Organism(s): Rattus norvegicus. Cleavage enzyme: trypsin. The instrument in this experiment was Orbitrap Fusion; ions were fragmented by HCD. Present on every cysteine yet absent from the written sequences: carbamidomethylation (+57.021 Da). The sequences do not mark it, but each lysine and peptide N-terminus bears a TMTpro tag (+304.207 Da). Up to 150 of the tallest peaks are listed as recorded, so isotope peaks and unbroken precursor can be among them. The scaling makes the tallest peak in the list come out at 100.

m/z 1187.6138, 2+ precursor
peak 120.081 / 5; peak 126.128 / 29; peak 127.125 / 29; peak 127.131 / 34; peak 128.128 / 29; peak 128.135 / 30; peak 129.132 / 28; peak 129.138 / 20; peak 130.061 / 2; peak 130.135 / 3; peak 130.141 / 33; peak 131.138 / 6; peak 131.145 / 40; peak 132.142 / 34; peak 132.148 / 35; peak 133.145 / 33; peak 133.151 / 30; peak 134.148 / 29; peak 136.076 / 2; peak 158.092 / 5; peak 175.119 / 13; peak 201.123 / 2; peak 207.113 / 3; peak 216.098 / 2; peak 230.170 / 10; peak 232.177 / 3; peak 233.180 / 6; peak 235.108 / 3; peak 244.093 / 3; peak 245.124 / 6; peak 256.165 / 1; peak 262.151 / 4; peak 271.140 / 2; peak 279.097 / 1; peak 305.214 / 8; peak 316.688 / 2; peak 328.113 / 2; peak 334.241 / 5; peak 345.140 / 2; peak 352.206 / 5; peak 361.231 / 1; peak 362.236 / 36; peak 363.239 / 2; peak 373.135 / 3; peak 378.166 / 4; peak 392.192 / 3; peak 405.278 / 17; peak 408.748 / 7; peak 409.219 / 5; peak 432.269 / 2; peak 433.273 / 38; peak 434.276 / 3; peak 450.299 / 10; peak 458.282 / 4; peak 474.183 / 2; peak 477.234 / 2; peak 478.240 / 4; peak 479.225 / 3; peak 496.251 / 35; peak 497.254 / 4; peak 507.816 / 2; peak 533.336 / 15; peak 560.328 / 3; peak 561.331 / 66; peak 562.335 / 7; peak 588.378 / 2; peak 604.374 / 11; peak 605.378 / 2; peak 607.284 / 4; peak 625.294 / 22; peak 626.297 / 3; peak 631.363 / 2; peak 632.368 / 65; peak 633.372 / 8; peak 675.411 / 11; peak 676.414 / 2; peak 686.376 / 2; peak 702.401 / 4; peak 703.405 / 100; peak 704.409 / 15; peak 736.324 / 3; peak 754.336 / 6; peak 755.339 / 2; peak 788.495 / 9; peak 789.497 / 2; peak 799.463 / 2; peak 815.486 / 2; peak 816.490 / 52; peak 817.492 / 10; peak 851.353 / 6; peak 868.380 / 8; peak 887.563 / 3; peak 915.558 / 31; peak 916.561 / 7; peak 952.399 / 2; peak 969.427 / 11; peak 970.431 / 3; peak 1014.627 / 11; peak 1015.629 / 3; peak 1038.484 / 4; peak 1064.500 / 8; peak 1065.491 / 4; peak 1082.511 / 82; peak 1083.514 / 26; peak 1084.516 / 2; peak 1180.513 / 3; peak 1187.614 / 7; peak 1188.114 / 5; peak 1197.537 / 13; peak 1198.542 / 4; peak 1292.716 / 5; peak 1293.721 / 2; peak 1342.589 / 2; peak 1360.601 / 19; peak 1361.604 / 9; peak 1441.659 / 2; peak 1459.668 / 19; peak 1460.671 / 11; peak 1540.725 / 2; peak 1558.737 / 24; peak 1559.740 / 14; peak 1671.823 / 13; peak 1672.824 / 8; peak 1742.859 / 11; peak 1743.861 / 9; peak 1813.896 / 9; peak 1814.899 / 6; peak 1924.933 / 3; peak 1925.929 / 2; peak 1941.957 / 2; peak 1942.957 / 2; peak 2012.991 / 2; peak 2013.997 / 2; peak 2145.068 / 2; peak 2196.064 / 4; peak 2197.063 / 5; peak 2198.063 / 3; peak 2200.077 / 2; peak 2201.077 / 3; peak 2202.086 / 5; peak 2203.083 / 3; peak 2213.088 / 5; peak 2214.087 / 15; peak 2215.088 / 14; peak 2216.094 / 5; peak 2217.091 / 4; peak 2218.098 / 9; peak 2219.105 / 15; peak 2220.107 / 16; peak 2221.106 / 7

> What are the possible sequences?
GAQAAIVVYDITNEESFSR
Match probability: 0.99

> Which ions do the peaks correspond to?
y1 (175.119); y2 (262.151); y3 (409.219); y4 (496.251); y5 (625.294); y6 (754.336); y7 (868.380); y8 (969.427); y9 (1082.511); y10 (1197.537); y11 (1360.601); y12 (1459.668); y13 (1558.737); y14 (1671.823); y15 (1742.859); y16 (1813.896); y17 (1941.957); y18 (2012.991); b1 (362.236); b2 (433.273); b3 (561.331); b4 (632.368); b5 (703.405); b6 (816.490); b7 (915.558); b8 (1014.627); b10 (1292.716); y1-NH3 (158.092); y2-NH3 (245.124); y3-NH3 (392.192); y4-H2O (478.240); y4-NH3 (479.225); y5-H2O (607.284); y6-H2O (736.324); y7-NH3 (851.353); y8-NH3 (952.399); y9-H2O (1064.500); y10-NH3 (1180.513); y11-H2O (1342.589); y12-H2O (1441.659); y13-H2O (1540.725); y17-NH3 (1924.933); b5-NH3 (686.376); b6-NH3 (799.463); a1 (334.241); a2 (405.278); a3 (533.336); a4 (604.374); a5 (675.411); a6 (788.495); a7 (887.563); p(2+) (1187.614); int(SF-CO) (207.113); int(TN) (216.098); int(SF) (235.108); int(NE) (244.093); int(AAI) (256.165); int(AQA) (271.140); int(YD) (279.097); int(TNE) (345.140); int(NEE) (373.135); int(VYD) (378.166); int(TNEE) (474.183); int(VVYD) (477.234); F immonium (120.081); Y immonium (136.076); tag ion (305.214); tag reporter (126.128); tag reporter (127.125); tag reporter (127.131); tag reporter (128.128); tag reporter (128.135); tag reporter (129.132); tag reporter (129.138); tag reporter (130.135); tag reporter (130.141); tag reporter (131.138); tag reporter (131.145); tag reporter (132.142); tag reporter (132.148); tag reporter (133.145); tag reporter (133.151); tag reporter (134.148); b1 isotope (363.239); b2 isotope (434.276); y4 isotope (497.254); b3 isotope (562.335); a4 isotope (605.378); y5 isotope (626.297); b4 isotope (633.372); a5 isotope (676.414); b5 isotope (704.409); y6 isotope (755.339); a6 isotope (789.497); b6 isotope (817.492); b7 isotope (916.561); y8 isotope (970.431); b8 isotope (1015.629); y9 isotope (1083.514); y9 2nd isotope (1084.516); p(2+) isotope (1188.114); y10 isotope (1198.542); b10 isotope (1293.721); y11 isotope (1361.604); y12 isotope (1460.671); y13 isotope (1559.740); y14 isotope (1672.824); y15 isotope (1743.861); y16 isotope (1814.899); y17-NH3 isotope (1925.929); y17 isotope (1942.957); y18 isotope (2013.997)

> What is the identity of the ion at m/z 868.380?
The identity of the m/z 868.380 peak is y7: the last 7 residues (NEESFSR), charge 1+.

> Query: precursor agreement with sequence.
Referenced to the computed m/z of 1187.6141, the error is -0.3 ppm.